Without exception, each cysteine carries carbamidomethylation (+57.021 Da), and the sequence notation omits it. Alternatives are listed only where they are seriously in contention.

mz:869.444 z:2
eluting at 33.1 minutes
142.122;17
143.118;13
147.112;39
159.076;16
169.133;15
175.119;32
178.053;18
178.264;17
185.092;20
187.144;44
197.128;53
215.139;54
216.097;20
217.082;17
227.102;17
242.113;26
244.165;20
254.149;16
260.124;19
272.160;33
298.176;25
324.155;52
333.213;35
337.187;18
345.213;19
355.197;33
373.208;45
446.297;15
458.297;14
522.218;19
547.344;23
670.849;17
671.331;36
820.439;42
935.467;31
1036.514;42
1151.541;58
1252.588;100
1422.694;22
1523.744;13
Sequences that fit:
  ITTGLTDTDGSETLSVK, 0.99
Mods: none
Formula: C72H124N18O31
Matched intensity: 70%
Backbone bonds with an ion: 12 of 16
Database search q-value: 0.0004
Measured neutral mass: 1736.873 Da
Order not fixed by the main ion series: I1-T2, G10-E12, S15-V16
Peak identities: y1 (147.11) | int TG (159.08) | a2 (187.14) | b2-H2O (197.13) | b2 (215.14) | int TD (217.08) | int TTG-H2O (242.11) | int TGL-H2O (254.15) | int TTG (260.12) | int TGL (272.16) | b3-H2O (298.18) | y3 (333.21) | a4 (345.21) | b4-H2O (355.20) | b4 (373.21) | y4 (446.30) | y5 (547.34) | y8 (820.44) | y9 (935.47) | y10 (1036.51) | y11 (1151.54) | y12 (1252.59) | y14 (1422.69) | y15 (1523.74)

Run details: enzyme=trypsin. The instrument was Orbitrap Fusion Lumos, and the fragmentation method was HCD.